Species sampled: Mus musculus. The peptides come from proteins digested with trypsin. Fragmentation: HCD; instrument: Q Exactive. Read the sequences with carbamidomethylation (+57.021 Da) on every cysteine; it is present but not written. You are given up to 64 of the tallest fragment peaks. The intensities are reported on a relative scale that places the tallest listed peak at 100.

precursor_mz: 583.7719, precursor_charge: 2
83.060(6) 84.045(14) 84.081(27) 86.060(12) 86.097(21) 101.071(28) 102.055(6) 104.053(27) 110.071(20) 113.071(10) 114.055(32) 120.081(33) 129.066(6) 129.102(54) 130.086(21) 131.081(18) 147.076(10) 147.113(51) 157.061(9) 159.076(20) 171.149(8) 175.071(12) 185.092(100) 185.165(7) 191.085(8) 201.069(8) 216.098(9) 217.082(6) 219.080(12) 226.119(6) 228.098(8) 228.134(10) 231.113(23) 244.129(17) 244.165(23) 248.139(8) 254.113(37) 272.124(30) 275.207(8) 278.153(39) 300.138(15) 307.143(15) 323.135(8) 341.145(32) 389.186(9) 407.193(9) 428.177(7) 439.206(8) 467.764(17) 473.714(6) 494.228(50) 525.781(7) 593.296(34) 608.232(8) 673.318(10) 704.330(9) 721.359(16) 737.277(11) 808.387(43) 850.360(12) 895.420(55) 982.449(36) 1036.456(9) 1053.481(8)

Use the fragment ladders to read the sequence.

The precursor's neutral mass is 1165.529 Da, given m/z 583.7719 and charge 2+.

y ladder, read from the C-terminal end, beginning with water plus a proton (19.018):
y1 147.113: +128.095 = K
y2 278.153: +131.040 = M
y3 407.193: +129.040 = E
y4 494.228: +87.035 = S
y5 593.296: +99.068 = V
y6 721.359: +128.063 = Q
y7 808.387: +87.028 = S
y8 895.420: +87.033 = S
y9 982.449: +87.029 = S
y10 1053.481: +71.032 = A
MH+ - last y ion: 113.06 = A with the terminal +42.01

b series, reading in from the N-terminus, initial value a proton (1.007):
b1 114.055: +113.048 = A with the terminal +42.01
b2 185.092: +71.037 = A
b3 272.124: +87.032 = S
b ion 673.318: +401.194 = an unassigned stretch

Record: peptide [Acetyl]-AASSSQVSEMK, matched; mass 1165.529 Da, calculated.

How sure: 99%
Fragment assignments: 185.092 = b2, 895.420 = y8, 129.102 = y1-H2O, 147.113 = y1, 494.228 = y4, 808.387 = y7, 278.153 = y2, 254.113 = b3-H2O, 982.449 = y9, 593.296 = y5, 114.055 = b1, 341.145 = b4-H2O, 272.124 = b3, 101.071 = imm Q, 84.081 = imm K-NH3, 104.053 = imm M, 130.086 = y1-NH3, 159.076 = int AS, 131.081 = int AS-CO, 244.129 = a3, 721.359 = y6, 84.045 = imm E-H2O, 86.060 = a1, 175.071 = int SS, 228.134 = int QV, 147.076 = int SS-CO, 673.318 = b7, 1036.456 = y10-NH3, 157.061 = int SS-H2O, 704.330 = y6-NH3, 216.098 = int SQ, 389.186 = y3-H2O, 407.193 = y3, 439.206 = y8-H2O++, 1053.481 = y10, 428.177 = b5-H2O, 217.082 = int SE, 102.055 = imm E